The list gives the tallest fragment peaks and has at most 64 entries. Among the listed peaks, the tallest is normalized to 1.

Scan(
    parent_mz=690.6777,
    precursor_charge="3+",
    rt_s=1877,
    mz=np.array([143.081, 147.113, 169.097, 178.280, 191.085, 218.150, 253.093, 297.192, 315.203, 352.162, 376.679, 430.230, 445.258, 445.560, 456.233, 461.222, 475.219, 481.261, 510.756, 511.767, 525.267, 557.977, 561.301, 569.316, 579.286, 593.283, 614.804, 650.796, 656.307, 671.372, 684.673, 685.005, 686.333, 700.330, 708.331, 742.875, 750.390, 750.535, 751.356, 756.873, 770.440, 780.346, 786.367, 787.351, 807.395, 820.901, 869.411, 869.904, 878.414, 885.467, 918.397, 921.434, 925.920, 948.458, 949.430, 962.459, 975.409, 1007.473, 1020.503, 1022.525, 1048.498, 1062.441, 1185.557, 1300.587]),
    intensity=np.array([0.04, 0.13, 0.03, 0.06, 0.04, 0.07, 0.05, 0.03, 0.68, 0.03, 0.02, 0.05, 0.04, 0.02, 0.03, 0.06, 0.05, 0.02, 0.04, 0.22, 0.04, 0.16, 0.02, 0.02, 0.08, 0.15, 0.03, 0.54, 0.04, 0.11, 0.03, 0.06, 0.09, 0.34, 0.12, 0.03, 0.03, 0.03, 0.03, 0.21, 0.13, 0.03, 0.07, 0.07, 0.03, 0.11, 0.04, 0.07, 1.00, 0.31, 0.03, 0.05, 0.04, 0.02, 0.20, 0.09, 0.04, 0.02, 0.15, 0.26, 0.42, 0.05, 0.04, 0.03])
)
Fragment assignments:
mz,ion
147.113,y1 +K
218.150,y2 +A
315.203,y3 +P
430.230,y4 +D
671.372,y6 +IQ
770.440,y7 +V
885.467,y8 +D
1022.525,y9 +H
511.767,y9++
561.301,y10++ +V
751.356,y13++ +GC[+57.0215]Y
456.233,b4
569.316,b5 +I
786.367,b7 +GC[+57.0215]
949.430,b8 +Y
475.219,b8++
1048.498,b9 +V
1185.557,b10 +H
593.283,b10++
1300.587,b11 +D
650.796,b11++
700.330,b12++ +V
756.873,b13++ +I
820.901,b14++ +Q
878.414,b15++ +D
962.459,b17++ +PA
297.192,y3-H2O
869.411,b15-H2O++
869.904,b15-NH3++
921.434,a8
1020.503,a9
684.673,parent-H2O+++
685.005,parent-NH3+++
169.097,int. PA
253.093,int. HD
352.162,int. VHD
Potential peptides: {"GNQRIGC[+57.0215]YVHDVIQDPAK": "99%"}
Chemical formula: C88H140N28O28S
Precursor error: +0.0 ppm
Share of listed intensity explained: 82%
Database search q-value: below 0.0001
Protein match: Tyrosine-protein phosphatase non-receptor type 13 (PTPN13, Q12923)
Order not shown by the fragments: G1-R4, G6-C7
Further peaks fit a co-eluting peptide: SMQNRYVQSGMMMSQYK, charge 3, m/z 690.31; its peaks: y4 525.267, y5 656.307, b6 780.346, y6 787.351, y8 975.409, b8 1007.473, y9 1062.441

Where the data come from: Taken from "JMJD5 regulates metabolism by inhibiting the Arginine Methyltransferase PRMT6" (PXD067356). Organisms in this study: Homo sapiens and Mus musculus. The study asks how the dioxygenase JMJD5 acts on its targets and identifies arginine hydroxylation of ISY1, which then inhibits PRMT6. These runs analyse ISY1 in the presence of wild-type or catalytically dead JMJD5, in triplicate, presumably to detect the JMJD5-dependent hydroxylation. Recorded for this sample: genotype: JMJD5 catalytically dead mutant. Proteolysis: trypsin. Fragmentation: HCD; instrument: Orbitrap Fusion Lumos.